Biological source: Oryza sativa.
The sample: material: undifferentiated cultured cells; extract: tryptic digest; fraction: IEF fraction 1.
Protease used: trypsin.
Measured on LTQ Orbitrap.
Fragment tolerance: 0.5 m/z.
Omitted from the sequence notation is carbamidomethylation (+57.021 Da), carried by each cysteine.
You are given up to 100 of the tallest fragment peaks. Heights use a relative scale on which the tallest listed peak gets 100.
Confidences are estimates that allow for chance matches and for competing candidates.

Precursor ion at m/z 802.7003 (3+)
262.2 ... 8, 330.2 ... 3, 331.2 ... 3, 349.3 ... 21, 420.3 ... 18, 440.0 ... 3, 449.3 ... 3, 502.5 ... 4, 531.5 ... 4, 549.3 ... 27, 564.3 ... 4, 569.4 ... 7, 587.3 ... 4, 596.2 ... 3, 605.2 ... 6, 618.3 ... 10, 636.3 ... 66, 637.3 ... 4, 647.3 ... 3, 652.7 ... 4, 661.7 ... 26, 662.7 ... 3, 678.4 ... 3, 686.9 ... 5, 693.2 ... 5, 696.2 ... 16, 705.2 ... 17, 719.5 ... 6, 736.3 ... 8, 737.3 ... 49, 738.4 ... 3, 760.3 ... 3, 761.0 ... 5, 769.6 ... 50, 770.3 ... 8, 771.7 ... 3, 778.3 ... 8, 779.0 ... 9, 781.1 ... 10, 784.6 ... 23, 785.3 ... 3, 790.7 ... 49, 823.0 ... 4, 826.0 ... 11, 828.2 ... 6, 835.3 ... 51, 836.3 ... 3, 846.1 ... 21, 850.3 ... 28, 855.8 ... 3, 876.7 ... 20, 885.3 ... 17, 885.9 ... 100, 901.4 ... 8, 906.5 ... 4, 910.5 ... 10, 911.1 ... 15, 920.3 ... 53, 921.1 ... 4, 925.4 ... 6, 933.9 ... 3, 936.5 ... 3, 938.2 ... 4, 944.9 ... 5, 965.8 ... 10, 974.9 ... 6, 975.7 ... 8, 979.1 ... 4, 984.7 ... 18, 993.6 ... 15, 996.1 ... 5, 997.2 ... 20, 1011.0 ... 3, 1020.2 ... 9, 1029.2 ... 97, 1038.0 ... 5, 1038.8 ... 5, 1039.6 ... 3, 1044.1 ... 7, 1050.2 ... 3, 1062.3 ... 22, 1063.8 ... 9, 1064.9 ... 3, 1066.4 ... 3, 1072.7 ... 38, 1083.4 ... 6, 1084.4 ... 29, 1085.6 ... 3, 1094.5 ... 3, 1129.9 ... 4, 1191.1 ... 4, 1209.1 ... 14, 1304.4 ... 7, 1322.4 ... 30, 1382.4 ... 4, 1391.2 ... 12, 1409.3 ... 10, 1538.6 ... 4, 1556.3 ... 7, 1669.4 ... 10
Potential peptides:
#1 ETVQECVSEFISFITSEASDK [confident]
Mods: only the fixed ones; Chemical formula: C103H160N24O40S; Precursor mass error: -6.4 ppm; Cleavages seen: 15 of 20; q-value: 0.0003; Neutral mass: 2405.079 Da; Order taken from the database: E1-V3, C6-V7, S8-E9, D20-K21
Matched peaks: 262.2 [y2] | 349.3 [y3] | 420.3 [y4] | 549.3 [y5] | 636.3 [y6] | 850.3 [y8] | 997.2 [y9] | 1084.4 [y10] | 781.1 [y14²⁺] | 910.5 [y16²⁺] | 974.9 [y17²⁺] | 1038.8 [y18²⁺] | 330.2 [b3] | 587.3 [b5] | 846.1 [b7] | 1062.3 [b9] | 605.2 [b10²⁺] | 1322.4 [b11] | 661.7 [b11²⁺] | 1409.3 [b12] | 705.2 [b12²⁺] | 779.0 [b13²⁺] | 835.3 [b14²⁺] | 885.9 [b15²⁺] | 1029.2 [b18²⁺] | 1072.7 [b19²⁺] | 618.3 [y6-H2O] | 965.8 [y17-H2O²⁺] | 828.2 [b7-H2O] | 696.2 [b12-H2O²⁺] | 1538.6 [b13-H2O] | 769.6 [b13-H2O²⁺] | 876.7 [b15-H2O²⁺] | 920.3 [b16-H2O²⁺] | 737.3 [y7 or y13²⁺] | 637.3 [y6 13C] | 1085.6 [y10 13C]